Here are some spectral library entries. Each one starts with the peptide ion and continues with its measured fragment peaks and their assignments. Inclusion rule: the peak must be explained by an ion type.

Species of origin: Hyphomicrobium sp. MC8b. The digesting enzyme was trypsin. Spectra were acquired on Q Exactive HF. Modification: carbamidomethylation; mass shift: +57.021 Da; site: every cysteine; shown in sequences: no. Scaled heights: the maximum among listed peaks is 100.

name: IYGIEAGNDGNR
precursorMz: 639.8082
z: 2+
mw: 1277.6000
peaks:
  102.06: 4.2  # Imm-E
  112.09: 4.7  # Imm-R-NH3
  129.07: 3.6  # int. AG
  136.08: 100.0  # Imm-Y
  143.12: 20.4  # int. GI-CO
  157.11: 2.2  # y1-H2O+
  158.09: 10.3  # y1-NH3+
  171.11: 11.9  # int. GI
  175.12: 28.1  # y1+
  221.09: 10.0  # int. YG
  249.16: 66.3  # a2+
  272.14: 2.4  # y2-NH3+
  277.16: 27.0  # b2+
  306.18: 3.0  # a3+
  329.16: 8.1  # y3-NH3+
  334.18: 41.2  # b3+
  346.18: 56.1  # y3+
  632.27: 24.5  # y6+
  703.31: 42.9  # y7+
  814.34: 10.0  # y8-H2O+
  832.35: 47.3  # y8+
  985.44: 3.6  # y10-NH3+
  1002.46: 58.3  # y10+
  1165.52: 10.6  # y11+
Estimated confidence: 0.99

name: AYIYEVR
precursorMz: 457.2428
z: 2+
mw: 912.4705
peaks:
  72.08: 5.2  # Imm-V
  86.10: 54.7  # Imm-L/I
  136.08: 100.0  # Imm-Y
  158.09: 7.2  # y1-NH3+
  175.12: 22.2  # y1+
  207.11: 71.6  # a2+
  235.11: 21.4  # b2+
  249.16: 14.3  # int. YI-CO
  257.16: 8.8  # y2-NH3+
  265.12: 1.7  # int. YE-CO
  274.19: 42.9  # y2+
  277.16: 5.8  # int. YI
  293.11: 7.2  # int. YE
  386.21: 1.8  # y3-NH3+
  403.23: 8.8  # y3+
  406.20: 4.1  # int. IYE
  549.26: 4.5  # y4-NH3+
  566.29: 40.4  # y4+
  662.35: 1.3  # y5-NH3+
  679.38: 33.3  # y5+
Estimated confidence: 0.99

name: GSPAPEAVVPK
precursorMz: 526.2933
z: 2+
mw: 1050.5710
peaks:
  84.04: 6.1  # Imm-E-H2O
  84.08: 61.6  # Imm-K-NH3
  102.06: 6.0  # Imm-E
  117.07: 19.5  # a2+
  129.10: 55.1  # y1-H2O+
  130.09: 15.9  # y1-NH3+
  145.06: 6.7  # b2+
  147.11: 32.4  # y1+
  224.10: 33.3  # b3-H2O+
  226.15: 24.7  # y2-H2O+
  242.11: 15.9  # b3+
  244.17: 86.3  # y2+
  298.14: 67.7  # int. APE
  300.16: 5.8  # int. EAV
  343.23: 15.3  # y3+
  370.22: 55.9  # y7++
  395.19: 5.3  # int. PAPE
  397.21: 100.0  # int. PEAV
  466.23: 6.9  # int. PAPEA
  496.27: 39.4  # int. PEAVV
  513.34: 15.0  # y5+
  565.30: 21.8  # int. PAPEAV
  642.38: 7.5  # y6+
  739.43: 45.2  # y7+
  810.47: 6.5  # y8+
Estimated confidence: 0.99

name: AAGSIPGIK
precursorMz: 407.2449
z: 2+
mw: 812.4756
peaks:
  60.04: 1.7  # Imm-S
  70.07: 15.3  # Imm-P
  84.08: 9.0  # Imm-K-NH3
  86.10: 44.6  # Imm-L/I
  101.07: 1.7  # int. AG-CO
  115.09: 100.0  # a2+
  129.07: 3.4  # int. AG
  129.10: 15.3  # y1-H2O+
  130.09: 7.2  # y1-NH3+
  143.08: 39.0  # b2+
  147.11: 16.0  # y1+
  155.08: 33.0  # int. PG
  172.11: 6.5  # a3+
  200.10: 3.4  # b3+
  216.10: 2.0  # int. AGS
  260.20: 9.9  # y2+
  268.16: 21.3  # int. IPG
  269.13: 2.1  # b4-H2O+
  317.22: 8.5  # y3+
  355.20: 2.0  # int. GSIP
  414.27: 77.3  # y4+
  527.35: 5.7  # y5+
  614.38: 2.7  # y6+
  671.41: 7.9  # y7+
Estimated confidence: 0.99

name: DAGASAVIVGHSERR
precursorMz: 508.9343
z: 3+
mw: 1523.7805
peaks:
  110.07: 8.4  # Imm-H
  112.09: 3.5  # Imm-R-NH3
  129.07: 9.7  # int. AG
  157.11: 2.8  # y1-H2O+
  158.09: 4.5  # y1-NH3+
  159.08: 100.0  # a2+
  175.12: 38.7  # y1+
  187.07: 40.3  # b2+
  216.10: 4.0  # a3+
  244.09: 31.3  # b3+
  258.14: 22.1  # int. SAV
  284.20: 3.1  # int. AVI
  287.13: 10.2  # int. AGAS
  331.22: 12.3  # y2+
  371.19: 4.0  # y6++
  420.73: 4.0  # y7++
  477.27: 10.2  # y8++
  526.80: 5.4  # y9++
  562.32: 12.1  # y10++
  605.83: 20.4  # y11++
  641.35: 5.2  # y12++
  660.86: 3.9  # y13-H2O++
  669.87: 26.2  # y13++
  724.35: 17.9  # y6-NH3+
  840.44: 3.7  # y7+
  936.50: 4.4  # y8-NH3+
Estimated confidence: 0.99

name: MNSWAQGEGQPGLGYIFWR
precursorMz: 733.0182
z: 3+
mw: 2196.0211
peaks:
  155.08: 38.9  # int. PG
  158.09: 8.0  # y1-NH3+
  159.08: 6.9  # int. GE-CO
  159.09: 16.4  # Imm-W
  169.06: 7.0  # int. GE-H2O
  175.12: 38.5  # y1+
  186.09: 13.8  # int. QG
  187.07: 19.1  # int. GE
  200.10: 8.2  # int. AQ
  202.08: 5.0  # int. NS
  229.06: 4.6  # b2-NH3+
  244.09: 5.4  # int. GEG
  246.09: 17.7  # b2+
  268.17: 10.8  # int. PGL
  315.11: 6.5  # b3-H2O+
  325.19: 6.5  # int. PGLG
  333.12: 14.2  # b3+
  334.17: 7.4  # int. LGY
  344.17: 16.2  # y2-NH3+
  361.20: 10.7  # y2+
  372.15: 6.6  # int. QGEG
  388.16: 6.1  # int. NSW
  459.20: 4.7  # int. NSWA
  488.25: 7.4  # int. PGLGY
  491.24: 6.0  # y3-NH3+
  501.19: 5.8  # b4-H2O+
  508.27: 23.3  # y3+
  554.80: 8.4  # y9++
  572.23: 8.3  # b5-H2O+
  621.35: 20.3  # y4+
  784.41: 20.7  # y5+
  841.44: 89.1  # y6+
  954.52: 25.0  # y7+
  1011.54: 46.6  # y8+
  1091.58: 6.9  # y9-NH3+
  1108.60: 100.0  # y9+
Estimated confidence: 0.99